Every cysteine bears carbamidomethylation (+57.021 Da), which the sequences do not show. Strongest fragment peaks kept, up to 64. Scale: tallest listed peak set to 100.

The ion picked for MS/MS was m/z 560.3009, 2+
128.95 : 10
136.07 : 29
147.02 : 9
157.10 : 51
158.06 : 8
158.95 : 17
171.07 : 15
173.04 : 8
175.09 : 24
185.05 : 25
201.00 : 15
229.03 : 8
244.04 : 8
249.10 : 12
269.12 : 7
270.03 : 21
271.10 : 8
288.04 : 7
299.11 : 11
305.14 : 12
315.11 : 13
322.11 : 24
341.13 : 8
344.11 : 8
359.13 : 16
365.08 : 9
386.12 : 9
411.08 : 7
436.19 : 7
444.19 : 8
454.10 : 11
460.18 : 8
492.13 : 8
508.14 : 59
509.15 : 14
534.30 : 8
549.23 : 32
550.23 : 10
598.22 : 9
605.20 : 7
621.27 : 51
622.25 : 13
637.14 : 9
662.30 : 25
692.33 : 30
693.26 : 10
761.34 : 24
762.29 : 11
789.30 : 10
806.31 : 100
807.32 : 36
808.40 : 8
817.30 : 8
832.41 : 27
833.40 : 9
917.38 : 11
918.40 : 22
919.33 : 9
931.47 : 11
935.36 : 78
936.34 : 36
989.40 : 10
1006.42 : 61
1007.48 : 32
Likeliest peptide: LAENALWFR
Confidence: confident, 99%
Formula: C53H78N14O13
Precursor error: -0.0 ppm
Explained intensity: 60%
Bond coverage: 8 of 8
Protein: Uncharacterized protein (Tery_4120, Q10X96)
Neutral mass: 1118.587 Da
Fragment assignments: 175.09 = y1; 322.11 = y2; 508.14 = y3; 621.27 = y4; 692.33 = y5; 806.31 = y6; 935.36 = y7; 1006.42 = y8; 185.05 = b2; 789.30 = y6-NH3; 918.40 = y7-NH3; 989.40 = y8-NH3; 411.08 = b4-NH3; 157.10 = a2; 917.38 = y7-H2O or a8; 158.95 = W immonium; 509.15 = y3 iso1; 622.25 = y4 iso1; 693.26 = y5 iso1; 807.32 = y6 iso1; 919.33 = y7-NH3 iso1; 936.34 = y7 iso1; 1007.48 = y8 iso1

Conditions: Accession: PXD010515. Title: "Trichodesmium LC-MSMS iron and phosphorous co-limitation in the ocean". The sample was taken from Trichodesmium erythraeum IMS101. Conditions of this sample: strain: IMS101. Proteolytic enzyme: trypsin. Instrument used: Orbitrap Fusion. Fragment tolerance: 0.5 m/z.